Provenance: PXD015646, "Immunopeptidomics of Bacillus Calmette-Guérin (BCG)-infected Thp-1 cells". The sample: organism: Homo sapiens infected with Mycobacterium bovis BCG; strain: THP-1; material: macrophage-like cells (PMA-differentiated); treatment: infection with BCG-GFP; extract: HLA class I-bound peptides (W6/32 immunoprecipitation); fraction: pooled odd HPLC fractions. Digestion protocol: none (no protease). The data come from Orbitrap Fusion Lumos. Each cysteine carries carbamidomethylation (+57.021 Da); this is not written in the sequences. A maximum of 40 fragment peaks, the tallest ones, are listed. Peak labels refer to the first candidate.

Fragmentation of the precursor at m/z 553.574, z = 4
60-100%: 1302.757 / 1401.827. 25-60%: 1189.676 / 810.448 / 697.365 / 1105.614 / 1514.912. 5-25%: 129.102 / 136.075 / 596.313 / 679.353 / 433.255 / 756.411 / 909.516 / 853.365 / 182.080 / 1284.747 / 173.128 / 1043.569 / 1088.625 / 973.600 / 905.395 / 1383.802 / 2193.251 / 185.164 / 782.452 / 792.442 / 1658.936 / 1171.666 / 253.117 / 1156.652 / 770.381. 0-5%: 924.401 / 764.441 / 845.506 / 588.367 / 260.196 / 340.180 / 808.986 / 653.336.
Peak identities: 260.20 y2 +LK, 588.37 y5 +AEK, 845.51 y7 +EK, 973.60 y8 +K, 1088.63 y9 +D, 1189.68 y10 +T, 1302.76 y11 +I, 1401.83 y12 +V, 1514.91 y13 +L, 433.26 b3 +RYL, 596.31 b4 +Y, 697.37 b5 +T, 810.45 b6 +L, 909.52 b7 +V, 129.10 y1-18, 1171.67 y10-18, 1284.75 y11-18, 679.35 b5-18, 340.18 b5-18^2+, 792.44 b6-18, 782.45 a6, 136.08 imm Y
Sequence: RYLYTLVITDKEKAEKLK [99%]